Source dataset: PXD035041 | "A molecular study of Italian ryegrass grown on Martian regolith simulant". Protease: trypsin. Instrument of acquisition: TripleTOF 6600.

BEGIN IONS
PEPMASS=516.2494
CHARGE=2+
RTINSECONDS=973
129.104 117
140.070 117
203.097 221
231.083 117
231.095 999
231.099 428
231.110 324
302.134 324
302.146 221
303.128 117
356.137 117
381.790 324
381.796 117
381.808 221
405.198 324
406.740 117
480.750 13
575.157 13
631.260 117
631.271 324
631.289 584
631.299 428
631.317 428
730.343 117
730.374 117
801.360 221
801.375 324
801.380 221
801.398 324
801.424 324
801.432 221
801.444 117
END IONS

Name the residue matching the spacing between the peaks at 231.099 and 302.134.
The spacing of 71.035 matches alanine (A), whose residue mass is 71.037.

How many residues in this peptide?
It contains 9 residues.

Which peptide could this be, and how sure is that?
TEAVPEEEK
Reliability: 99%

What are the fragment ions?
129.104 = y1-H2O, 203.097 = a2, 231.099 = b2, 302.134 = b3, 405.198 = y3, 631.289 = y5, 730.374 = y6, 801.398 = y7

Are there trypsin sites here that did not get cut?
No missed sites.

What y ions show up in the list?
y3, y5, y6 and y7.